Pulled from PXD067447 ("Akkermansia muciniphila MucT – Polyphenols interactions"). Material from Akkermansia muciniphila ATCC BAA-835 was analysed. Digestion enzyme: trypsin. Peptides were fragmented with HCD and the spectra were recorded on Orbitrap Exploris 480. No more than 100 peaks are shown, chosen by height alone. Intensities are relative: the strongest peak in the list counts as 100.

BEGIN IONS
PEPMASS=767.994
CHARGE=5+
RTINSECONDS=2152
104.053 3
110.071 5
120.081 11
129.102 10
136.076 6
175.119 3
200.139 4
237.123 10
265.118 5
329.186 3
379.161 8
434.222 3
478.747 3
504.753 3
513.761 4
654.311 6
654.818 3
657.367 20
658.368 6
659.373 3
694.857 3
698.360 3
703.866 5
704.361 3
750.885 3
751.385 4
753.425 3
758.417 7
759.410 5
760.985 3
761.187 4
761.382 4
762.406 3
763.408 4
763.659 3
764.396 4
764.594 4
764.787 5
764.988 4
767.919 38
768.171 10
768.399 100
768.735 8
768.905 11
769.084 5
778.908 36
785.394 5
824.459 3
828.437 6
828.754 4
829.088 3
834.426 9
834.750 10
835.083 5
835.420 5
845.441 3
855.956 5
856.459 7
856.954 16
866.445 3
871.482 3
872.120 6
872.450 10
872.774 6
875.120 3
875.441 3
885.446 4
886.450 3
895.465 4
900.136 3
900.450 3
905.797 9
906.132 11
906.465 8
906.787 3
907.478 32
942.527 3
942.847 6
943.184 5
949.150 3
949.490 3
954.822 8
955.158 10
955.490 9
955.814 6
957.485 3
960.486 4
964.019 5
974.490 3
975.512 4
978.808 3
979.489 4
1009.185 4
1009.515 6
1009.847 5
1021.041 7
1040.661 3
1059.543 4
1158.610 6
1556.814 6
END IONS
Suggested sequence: QLKVMDSTAFTLC[+71.0371]MDNKKPIIVFDMHTPGNITR
Est. probability: 30%
Interpreted peaks:
- imm(M), 104.05
- imm(H), 110.07
- imm(F), 120.08
- y1, 175.12
- y6++, 329.19
- b9-H2O++, 478.75
- y9-H2O++, 504.75
- y9++, 513.76
- y6, 657.37
- y6 M+1, 658.37
- y6 M+2, 659.37
- b6-NH3, 698.36
- y13++, 750.89
- y13++ M+1, 751.39
- y7, 758.42
- prec-H2O^5, 764.40
- prec-NH3^5, 764.59
- b7-NH3, 785.39
- y21+++, 834.43
- y15++, 855.96
- y15++ M+1, 856.46
- y22+++, 872.12
- y22+++ M+1, 872.45
- b8-H2O, 885.45
- b8-H2O M+1, 886.45
- y8, 895.47
- y23+++, 905.80
- y23+++ M+1, 906.13
- y23+++ M+2, 906.47
- y24+++, 954.82
- y24+++ M+1, 955.16
- y24+++ M+2, 955.49
- b9, 974.49